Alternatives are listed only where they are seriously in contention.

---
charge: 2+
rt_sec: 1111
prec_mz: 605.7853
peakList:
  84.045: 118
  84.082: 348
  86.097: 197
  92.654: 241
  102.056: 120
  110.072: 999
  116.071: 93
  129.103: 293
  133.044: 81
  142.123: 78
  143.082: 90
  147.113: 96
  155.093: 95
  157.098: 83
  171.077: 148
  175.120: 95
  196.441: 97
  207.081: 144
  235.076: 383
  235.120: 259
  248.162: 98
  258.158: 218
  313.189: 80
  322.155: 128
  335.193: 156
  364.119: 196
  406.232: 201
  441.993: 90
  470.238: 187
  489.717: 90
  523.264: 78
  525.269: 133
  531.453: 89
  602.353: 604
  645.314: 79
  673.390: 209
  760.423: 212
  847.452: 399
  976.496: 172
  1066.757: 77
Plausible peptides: {"M(ox)SESSAPVASTK": "99%"}
PTMs: oxidation on M1; Formula: C48H83N13O21S; Calculated monoisotopic mass: 1209.5547 Da; Cleavages seen: 9 of 11; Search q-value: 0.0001
Fragment ions:
- y6, 602.35
- y9, 847.45
- b2, 235.08
- imm K-NH3, 84.08
- y1-H2O, 129.10
- y8, 760.42
- y7, 673.39
- y4, 406.23
- b3, 364.12
- y10, 976.50
- y3, 335.19
- b2-CH4SO, 171.08
- a2, 207.08
- imm E, 102.06
- imm E-H2O, 84.05
- y2, 248.16
- y1, 147.11
- y11-H2O^2, 523.26

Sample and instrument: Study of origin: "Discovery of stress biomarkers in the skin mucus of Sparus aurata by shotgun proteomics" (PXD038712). Sampled organism(s): Sparus aurata. Recorded for this sample: material: skin mucus; treatment: hypoxia. Protease: trypsin. Which instrument? Q Exactive.